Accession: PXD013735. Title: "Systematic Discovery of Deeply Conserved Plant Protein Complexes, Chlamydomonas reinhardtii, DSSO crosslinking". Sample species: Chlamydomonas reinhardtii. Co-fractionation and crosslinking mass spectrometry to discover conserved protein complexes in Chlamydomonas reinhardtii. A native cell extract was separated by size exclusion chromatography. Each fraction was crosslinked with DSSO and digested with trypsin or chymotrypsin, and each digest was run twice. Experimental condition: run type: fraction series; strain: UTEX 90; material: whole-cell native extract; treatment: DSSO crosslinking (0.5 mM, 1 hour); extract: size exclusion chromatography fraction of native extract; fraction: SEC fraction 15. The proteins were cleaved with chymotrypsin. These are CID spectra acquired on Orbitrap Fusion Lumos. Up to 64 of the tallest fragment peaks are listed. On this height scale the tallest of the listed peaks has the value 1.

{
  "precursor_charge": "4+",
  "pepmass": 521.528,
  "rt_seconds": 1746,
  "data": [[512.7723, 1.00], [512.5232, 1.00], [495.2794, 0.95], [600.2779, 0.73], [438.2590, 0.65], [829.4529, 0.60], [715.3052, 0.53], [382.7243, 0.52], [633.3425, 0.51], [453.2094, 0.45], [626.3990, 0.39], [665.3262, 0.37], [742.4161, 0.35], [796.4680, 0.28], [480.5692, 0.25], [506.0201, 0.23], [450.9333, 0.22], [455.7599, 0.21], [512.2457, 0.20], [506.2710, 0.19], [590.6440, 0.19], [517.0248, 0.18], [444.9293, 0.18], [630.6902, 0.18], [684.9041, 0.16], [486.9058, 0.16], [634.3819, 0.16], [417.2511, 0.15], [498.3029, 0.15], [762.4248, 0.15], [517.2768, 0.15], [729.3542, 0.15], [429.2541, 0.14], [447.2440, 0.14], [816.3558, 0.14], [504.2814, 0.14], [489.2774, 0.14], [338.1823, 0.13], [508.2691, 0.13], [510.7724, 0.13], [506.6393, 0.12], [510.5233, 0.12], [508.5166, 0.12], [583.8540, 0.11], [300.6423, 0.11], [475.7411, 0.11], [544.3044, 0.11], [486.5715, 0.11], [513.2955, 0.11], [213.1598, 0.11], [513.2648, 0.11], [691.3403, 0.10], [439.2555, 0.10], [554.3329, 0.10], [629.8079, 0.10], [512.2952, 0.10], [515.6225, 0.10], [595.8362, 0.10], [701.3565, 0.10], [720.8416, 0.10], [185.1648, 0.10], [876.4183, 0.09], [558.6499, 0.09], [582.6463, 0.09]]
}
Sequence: GQKLAKQAAKAATTDFDRY - very strong, 99%
Elemental formula: C91H147N27O29
Intensity explained: 43%
Backbone bonds with an ion: 12 of 18
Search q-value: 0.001
Neutral mass: 2082.083 Da
Residues the ladder does not order: G1-Q2, L4-A5, A9-A12, R18-Y19
Explained peaks: y(4)++ at 300.6423 | y(2) at 338.1823 | y(3) at 453.2094 | y(13)+++ at 486.5715 | y(13)+++ 13C at 486.9058 | b(15)+++ at 495.2794 | b(5) at 498.3029 | parent-H2O++++ at 517.0248 | parent-NH3++++ at 517.2768 | b(16)+++ at 544.3044 | b(17)+++ at 582.6463 | b(12)++ at 583.8540 | y(16)+++ at 590.6440 | y(4) at 600.2779 | b(6) at 626.3990 | y(11)++ at 629.8079 | y(17)+++ at 633.3425 | b(13)++ at 634.3819 | y(12)++ at 665.3262 | b(14)++ at 684.9041 | y(5) at 715.3052 | y(13)-NH3++ at 720.8416 | y(13)++ at 729.3542 | b(15)++ at 742.4161 | y(6) at 816.3558